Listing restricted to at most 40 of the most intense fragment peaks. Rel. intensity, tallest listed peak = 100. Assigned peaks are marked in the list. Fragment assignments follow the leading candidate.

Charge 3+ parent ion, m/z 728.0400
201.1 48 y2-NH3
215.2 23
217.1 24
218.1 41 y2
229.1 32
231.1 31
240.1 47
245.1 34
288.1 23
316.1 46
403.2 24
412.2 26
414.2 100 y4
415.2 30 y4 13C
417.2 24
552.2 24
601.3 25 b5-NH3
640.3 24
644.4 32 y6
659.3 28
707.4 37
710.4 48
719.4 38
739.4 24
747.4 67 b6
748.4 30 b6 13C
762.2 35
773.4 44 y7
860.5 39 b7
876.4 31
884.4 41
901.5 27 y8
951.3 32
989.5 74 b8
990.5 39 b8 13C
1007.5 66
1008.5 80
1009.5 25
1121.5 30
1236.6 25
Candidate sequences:
#1 KRAYVEIEYEQETEPVAK (prob. 90%)
Modifications: none; Explained intensity: 39%; Backbone bonds with an ion: 8 of 17; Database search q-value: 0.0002; Taxon: Homo sapiens; Neutral mass: 2181.098 Da; Order not fixed by the main ion series: K1-E6, Y9-E10, T13-E14, P15-V16, A17-K18

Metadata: Sampled organism(s): Homo sapiens. Recorded for this sample: strain: HEK293A; material: cells; genotype: co-transfected NTD-RRP1B and CTD-PP1g split TurboID; treatment: biotin labeling; time: 4 h biotin labeling; extract: streptavidin affinity purification, on-bead digestion. Proteins were cut into peptides with trypsin. The spectra come from LTQ Orbitrap, and fragmentation was by HCD. Fragment m/z values are accurate only to about 0.5.